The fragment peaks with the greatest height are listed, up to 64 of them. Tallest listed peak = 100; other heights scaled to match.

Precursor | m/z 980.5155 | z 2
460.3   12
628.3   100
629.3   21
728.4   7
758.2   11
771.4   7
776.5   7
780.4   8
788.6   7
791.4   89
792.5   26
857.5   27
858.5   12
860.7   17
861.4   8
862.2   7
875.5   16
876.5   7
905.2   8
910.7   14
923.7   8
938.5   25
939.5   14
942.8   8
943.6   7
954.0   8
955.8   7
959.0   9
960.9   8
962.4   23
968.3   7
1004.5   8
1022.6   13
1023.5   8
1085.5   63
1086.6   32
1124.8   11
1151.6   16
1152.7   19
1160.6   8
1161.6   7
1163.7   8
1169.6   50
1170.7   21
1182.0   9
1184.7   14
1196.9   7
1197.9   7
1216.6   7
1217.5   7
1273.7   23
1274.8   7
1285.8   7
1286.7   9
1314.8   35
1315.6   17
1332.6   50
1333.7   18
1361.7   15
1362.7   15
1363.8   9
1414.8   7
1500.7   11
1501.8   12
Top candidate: VAYIVETVFFYPAPSTR
Reliability: firm, 99%
Mods: none
Calculated monoisotopic mass: 1959.0142 Da
Mass error: +1.1 ppm
Share of listed intensity explained: 68%
Bonds covered: 8 of 16
From protein: Uncharacterized protein (KP509_12G059000, A0A8T2TP80)
Order not shown by the fragments: V1-V5, P12-A13, P14-R17
Matched peaks:
* 628.3 = y6
* 791.4 = y7
* 1085.5 = y9
* 1169.6 = b10
* 1332.6 = b11
* 1314.8 = b11-H2O
* 1086.6 = y9 isotope
* 857.5 = b8-H2O
* 792.5 = y7 isotope
* 938.5 = y8
* 1170.7 = b10 isotope
* 629.3 = y6 isotope
* 1333.7 = b11 isotope
* 1315.6 = b11-H2O isotope
* 875.5 = b8
* 1151.6 = b10-H2O
* 939.5 = y8 isotope
* 1184.7 = y10
* 1022.6 = b9
* 858.5 = b8-H2O isotope
* 1501.8 = b13 isotope
* 460.3 = y4
* 1500.7 = b13
* 1004.5 = b9-H2O
* 1023.5 = b9 isotope
* 1414.8 = y12
* 1285.8 = y11
* 776.5 = b7
* 876.5 = b8 isotope

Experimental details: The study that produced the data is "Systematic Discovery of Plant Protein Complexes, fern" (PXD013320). Material from Ceratopteris richardii was analysed. The sample: run type: fraction series; material: frond extract; extract: native extract, size exclusion chromatography. Enzyme: trypsin. Which instrument? Orbitrap Fusion. Fragment tolerance: 0.5 m/z.